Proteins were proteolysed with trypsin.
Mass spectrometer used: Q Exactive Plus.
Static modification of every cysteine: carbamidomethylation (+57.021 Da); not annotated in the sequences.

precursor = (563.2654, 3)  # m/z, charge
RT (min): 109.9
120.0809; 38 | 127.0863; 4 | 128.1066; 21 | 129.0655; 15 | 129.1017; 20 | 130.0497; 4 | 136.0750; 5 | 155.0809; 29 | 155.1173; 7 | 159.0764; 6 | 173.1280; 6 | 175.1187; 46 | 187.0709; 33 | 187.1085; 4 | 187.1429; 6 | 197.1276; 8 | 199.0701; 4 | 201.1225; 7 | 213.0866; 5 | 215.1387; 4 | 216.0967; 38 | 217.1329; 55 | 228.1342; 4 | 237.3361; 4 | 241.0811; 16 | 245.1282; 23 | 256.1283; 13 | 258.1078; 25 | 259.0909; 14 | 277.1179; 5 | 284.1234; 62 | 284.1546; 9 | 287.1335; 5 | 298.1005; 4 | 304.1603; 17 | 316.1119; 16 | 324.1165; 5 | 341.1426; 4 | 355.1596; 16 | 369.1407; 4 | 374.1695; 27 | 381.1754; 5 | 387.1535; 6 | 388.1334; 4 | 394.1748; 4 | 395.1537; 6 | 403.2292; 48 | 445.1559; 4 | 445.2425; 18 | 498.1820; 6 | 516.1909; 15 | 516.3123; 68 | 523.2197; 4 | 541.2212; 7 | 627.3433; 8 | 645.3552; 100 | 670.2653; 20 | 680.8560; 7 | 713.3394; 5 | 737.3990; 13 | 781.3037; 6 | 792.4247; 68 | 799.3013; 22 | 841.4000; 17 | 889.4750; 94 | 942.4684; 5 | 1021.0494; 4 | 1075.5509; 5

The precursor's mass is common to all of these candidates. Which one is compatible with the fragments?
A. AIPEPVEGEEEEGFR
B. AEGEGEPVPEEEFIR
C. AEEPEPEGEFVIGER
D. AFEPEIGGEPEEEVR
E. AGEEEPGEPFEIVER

Candidate E. Match counts for b and y ions: 2 for A, 4 for B, 2 for C, 2 for D and 14 for E.

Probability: 0.99
Identified fragments: immonium F 120.0809 | int PG-CO 127.0863 | b2 129.0655 | int PG 155.0809 | int GE-CO 159.0764 | y1 175.1187 | int GE 187.0709 | int PF-CO 217.1329 | int EE-H2O 241.0811 | int PF 245.1282 | b3 258.1078 | int EE 259.0909 | int FE 277.1179 | int EPG 284.1234 | y2-NH3 287.1335 | int GEE-H2O 298.1005 | y2 304.1603 | int GEE 316.1119 | b4-H2O 369.1407 | int EPF 374.1695 | int PGEP 381.1754 | b4 387.1535 | int EEE 388.1334 | y3 403.2292 | int GEEE 445.1559 | y7++ 445.2425 | b5-H2O 498.1820 | b5 516.1909 | y4 516.3123 | y5-H2O 627.3433 | y5 645.3552 | b7 670.2653 | b8-H2O 781.3037 | y6 792.4247 | b8 799.3013 | y7 889.4750